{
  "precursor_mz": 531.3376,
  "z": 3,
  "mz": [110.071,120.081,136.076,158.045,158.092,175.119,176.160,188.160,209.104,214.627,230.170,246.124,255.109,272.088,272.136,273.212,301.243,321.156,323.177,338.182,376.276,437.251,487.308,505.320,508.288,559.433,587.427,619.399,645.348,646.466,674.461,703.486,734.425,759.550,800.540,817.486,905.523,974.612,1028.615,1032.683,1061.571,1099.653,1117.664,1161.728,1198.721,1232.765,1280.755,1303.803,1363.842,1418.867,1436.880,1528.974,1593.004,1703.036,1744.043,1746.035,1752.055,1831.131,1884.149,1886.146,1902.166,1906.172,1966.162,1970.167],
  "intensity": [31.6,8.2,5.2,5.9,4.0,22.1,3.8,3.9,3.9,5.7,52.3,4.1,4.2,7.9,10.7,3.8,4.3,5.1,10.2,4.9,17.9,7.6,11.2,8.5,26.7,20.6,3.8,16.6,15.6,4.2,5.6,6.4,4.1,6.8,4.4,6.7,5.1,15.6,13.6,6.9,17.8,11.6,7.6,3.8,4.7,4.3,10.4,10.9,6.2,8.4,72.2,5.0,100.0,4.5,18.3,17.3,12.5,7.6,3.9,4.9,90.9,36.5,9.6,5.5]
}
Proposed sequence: (tmt)-SK(tmt)IADGSVK(tmt)
Probability correct: 0.90
Mods: a TMT 6/10/11-plex tag on the N-terminus, a TMT 6/10/11-plex tag on K2 and a TMT 6/10/11-plex tag on K9 | Molecular formula: C62[13C]12H129N14[15N]3O20 | Error: -0.2 ppm | Share of listed intensity explained: 16% | Cleavages seen: 5 of 8 | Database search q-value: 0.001 | Precursor neutral mass: 1590.991 Da
Annotated peaks:
230.170,cleaved tag
376.276,y1
619.399,y4
1099.653,b7-H2O
487.308,b5++
1117.664,b7
759.550,a3
674.461,b2
1198.721,b8-H2O
646.466,a2
734.425,y5

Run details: Biological source: Homo sapiens. The sample: material: esophageal biopsy; multiplexed: Barrett's esophagus, paired adjacent normal and non-Barrett's control biopsies. Protease: trypsin. Instrument: Q Exactive HF-X. The peak lists were processed by MaxQuant, which moves fragments of known charge to their 1+ m/z.